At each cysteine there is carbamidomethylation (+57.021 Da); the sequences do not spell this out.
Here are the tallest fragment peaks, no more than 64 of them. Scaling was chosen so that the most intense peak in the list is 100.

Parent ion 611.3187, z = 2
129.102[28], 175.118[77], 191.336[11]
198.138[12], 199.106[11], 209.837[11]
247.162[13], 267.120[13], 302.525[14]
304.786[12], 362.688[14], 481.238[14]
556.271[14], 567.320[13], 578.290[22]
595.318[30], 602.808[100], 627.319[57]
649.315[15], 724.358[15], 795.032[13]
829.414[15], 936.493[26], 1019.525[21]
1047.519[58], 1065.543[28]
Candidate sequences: {"REGAAAAPPPER": "90%"}
PTMs: none; Molecular formula: C51H84N18O17; Monoisotopic mass: 1220.6262 Da; Intensity explained: 64%; Bond coverage: 4 of 11; Source protein: Endoplasmic reticulum metallopeptidase 1 (ERMP1, Q7Z2K6); Species: Homo sapiens; Residues the ladder does not order: R1-E2, G3-A7, P9-E11
What each peak is:
129.102[28] "?", 175.118[77] "y1", 191.336[11] "?"
198.138[12] "?", 199.106[11] "?", 209.837[11] "?"
247.162[13] "?", 267.120[13] "?", 302.525[14] "?"
304.786[12] "?", 362.688[14] "b8++", 481.238[14] "y4-NH3"
556.271[14] "?", 567.320[13] "?", 578.290[22] "y5-NH3"
595.318[30] "y5", 602.808[100] "precursor-NH3++", 627.319[57] "b7"
649.315[15] "?", 724.358[15] "?", 795.032[13] "?"
829.414[15] "?", 936.493[26] "y10", 1019.525[21] "a11"
1047.519[58] "b11", 1065.543[28] "?"

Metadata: Origin (species): Homo sapiens. Proteolysis was carried out with trypsin. Analysis was carried out on Orbitrap Fusion Lumos.